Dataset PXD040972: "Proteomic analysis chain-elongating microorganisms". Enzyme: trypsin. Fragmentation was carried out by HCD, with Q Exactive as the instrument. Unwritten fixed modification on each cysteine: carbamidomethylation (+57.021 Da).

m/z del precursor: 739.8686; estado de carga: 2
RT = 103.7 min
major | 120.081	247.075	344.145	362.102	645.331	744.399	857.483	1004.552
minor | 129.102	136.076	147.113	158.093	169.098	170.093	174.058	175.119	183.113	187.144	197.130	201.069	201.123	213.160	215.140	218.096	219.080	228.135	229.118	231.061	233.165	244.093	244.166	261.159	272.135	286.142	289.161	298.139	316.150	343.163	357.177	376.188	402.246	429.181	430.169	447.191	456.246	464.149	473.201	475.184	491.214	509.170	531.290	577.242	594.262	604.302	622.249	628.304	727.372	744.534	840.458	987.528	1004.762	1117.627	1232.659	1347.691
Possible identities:
#1 MDDLFLVNEINR: 0.99
Monoisotopic mass: 1477.7235 Da; Precursor error: -0.6 ppm; Bonds covered: 11 of 11; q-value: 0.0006; Neutral mass: 1477.723 Da; Order not shown by the fragments: none
Annotated peaks: 175.12 = y1, 289.16 = y2, 402.25 = y3, 531.29 = y4, 645.33 = y5, 744.40 = y6, 857.48 = y7, 1004.55 = y8, 1117.63 = y9, 1232.66 = y10, 1347.69 = y11, 247.08 = b2, 362.10 = b3, 475.18 = b4, 622.25 = b5, 158.09 = y1-NH3, 272.14 = y2-NH3, 628.30 = y5-NH3, 727.37 = y6-NH3, 840.46 = y7-NH3, 987.53 = y8-NH3, 219.08 = a2, 447.19 = a4, 594.26 = a5, 201.12 = DL-CO internal, 213.16 = LV internal, 228.14 = IN internal, 229.12 = DL internal, 231.06 = DD internal, 233.17 = LF-CO internal, 244.09 = NE internal, 261.16 = LF internal, 343.16 = VNE internal, 344.15 = DDL internal, 357.18 = NEI internal, 376.19 = DLF internal, 456.25 = LVNE internal, 491.21 = DDLF internal, 120.08 = F immonium